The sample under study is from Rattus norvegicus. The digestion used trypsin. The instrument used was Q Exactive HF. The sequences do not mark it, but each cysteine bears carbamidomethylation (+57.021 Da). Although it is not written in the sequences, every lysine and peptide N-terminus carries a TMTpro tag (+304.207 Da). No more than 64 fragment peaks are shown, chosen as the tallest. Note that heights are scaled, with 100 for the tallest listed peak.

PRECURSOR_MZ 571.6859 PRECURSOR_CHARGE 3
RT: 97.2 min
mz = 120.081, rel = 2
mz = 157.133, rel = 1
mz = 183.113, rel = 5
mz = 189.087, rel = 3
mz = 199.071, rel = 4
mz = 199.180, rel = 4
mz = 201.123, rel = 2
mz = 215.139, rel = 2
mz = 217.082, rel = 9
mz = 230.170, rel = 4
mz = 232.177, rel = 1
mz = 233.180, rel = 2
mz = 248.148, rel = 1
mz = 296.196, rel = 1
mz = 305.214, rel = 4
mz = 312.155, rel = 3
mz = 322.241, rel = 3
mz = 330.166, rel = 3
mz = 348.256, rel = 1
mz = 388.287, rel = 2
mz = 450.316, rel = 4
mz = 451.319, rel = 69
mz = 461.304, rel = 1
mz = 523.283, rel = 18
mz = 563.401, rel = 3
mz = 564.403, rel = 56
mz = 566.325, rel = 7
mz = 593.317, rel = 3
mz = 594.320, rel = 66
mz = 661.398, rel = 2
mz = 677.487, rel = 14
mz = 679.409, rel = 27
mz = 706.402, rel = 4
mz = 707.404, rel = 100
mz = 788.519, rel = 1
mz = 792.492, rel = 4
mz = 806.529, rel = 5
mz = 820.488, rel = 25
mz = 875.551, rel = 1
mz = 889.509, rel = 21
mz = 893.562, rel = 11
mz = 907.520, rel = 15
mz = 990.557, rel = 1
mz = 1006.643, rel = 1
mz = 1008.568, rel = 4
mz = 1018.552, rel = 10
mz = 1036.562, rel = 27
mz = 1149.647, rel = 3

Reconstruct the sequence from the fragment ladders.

The neutral mass is 1712.036 Da for the 3+ precursor at m/z 571.6859.

Beginning at water plus a proton (19.018), read the y ions from the C-terminus:
y1 451.319: +432.301 = K(+304.21)
y2 564.403: +113.084 = L/I
y3 677.487: +113.084 = L/I
y4 806.529: +129.042 = E
y5 893.562: +87.033 = S
y6 1006.643: +113.081 = L/I
Between the last y ion and the whole peptide (MH+): 706.40 = a gap, not read here

b series, read from the N-terminus, starting from a proton (1.007):
b ion 523.283: +522.276 = perhaps A + M(+15.99), or M + S, after taking off the terminal +304.21 (order unknown)
b ion 594.320: +71.037 = A
b ion 707.404: +113.084 = L/I
b ion 820.488: +113.084 = L/I
b ion 907.520: +87.032 = S
b ion 1036.562: +129.042 = E
b ion 1149.647: +113.085 = L/I
Spacing between the final b ion and MH+ minus water: 545.39 = perhaps K(+304.21) + L/I (order unknown)

Sequence with mass gaps: <gap 522.276>ALLSELLK. Read L as L or I.

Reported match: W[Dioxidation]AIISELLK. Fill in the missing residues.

The gap of 522.276 is [TMTpro]-W[Dioxidation], calculated 522.276.
Peptide mass: 1712.037 Da (calculated).

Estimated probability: 0.90
Peak identities: y1 = 451.319, y2 = 564.403, y3 = 677.487, y4 = 806.529, y5 = 893.562, y6 = 1006.643, b1 = 523.283, b2 = 594.320, b3 = 707.404, b4 = 820.488, b5 = 907.520, b6 = 1036.562, b7 = 1149.647, y4-18 = 788.519, y5-18 = 875.551, b5-18 = 889.509, b6-18 = 1018.552, a2 = 566.325, a3 = 679.409, a4 = 792.492, a6 = 1008.568, internal-IS-18 = 183.113, internal-SE-28 = 189.087, internal-SE-18 = 199.071, internal-IS = 201.123, internal-SE = 217.082, internal-ISE-18 = 312.155, internal-ISE = 330.166, tag ion = 305.214